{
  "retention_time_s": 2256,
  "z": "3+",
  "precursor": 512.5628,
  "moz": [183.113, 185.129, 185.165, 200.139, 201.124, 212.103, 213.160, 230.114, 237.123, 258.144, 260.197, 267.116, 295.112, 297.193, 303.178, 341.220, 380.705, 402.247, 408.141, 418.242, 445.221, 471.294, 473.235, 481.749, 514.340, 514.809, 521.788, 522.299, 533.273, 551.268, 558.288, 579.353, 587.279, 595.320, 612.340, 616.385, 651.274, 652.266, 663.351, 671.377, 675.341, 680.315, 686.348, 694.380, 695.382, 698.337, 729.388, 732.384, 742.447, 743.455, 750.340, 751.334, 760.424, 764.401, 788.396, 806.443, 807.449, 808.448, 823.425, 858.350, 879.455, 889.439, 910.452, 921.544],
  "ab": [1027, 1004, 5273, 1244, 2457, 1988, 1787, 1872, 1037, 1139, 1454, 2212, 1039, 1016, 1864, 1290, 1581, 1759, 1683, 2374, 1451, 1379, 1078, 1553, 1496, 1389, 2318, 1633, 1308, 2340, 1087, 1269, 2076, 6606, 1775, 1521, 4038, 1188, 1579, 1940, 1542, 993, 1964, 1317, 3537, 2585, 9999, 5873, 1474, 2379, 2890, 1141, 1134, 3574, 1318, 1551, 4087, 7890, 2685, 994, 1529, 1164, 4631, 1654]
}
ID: ALDTNYC(+57.02)FSSTEK (probable, 90%)
Precursor mass error: +3.6 ppm
Bonds covered: 4 of 12
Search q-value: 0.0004
Source protein: Transforming growth factor beta-1 proprotein (TGFB1, P01137)
Position in protein: 279-291
Order not shown by the fragments: A1-L2, D3-Y6, S9-K13
Peak annotations:
- b2, 185.129
- y2-H2O, 258.144
- y5, 551.268
- y6-H2O, 680.315
- y6, 698.337
- y7, 858.350

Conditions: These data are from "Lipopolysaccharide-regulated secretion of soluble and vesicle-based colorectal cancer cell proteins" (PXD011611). The biological material was derived from Homo sapiens. The sample: health: colorectal cancer. Proteins were digested with trypsin. Acquisition: HCD on Q Exactive.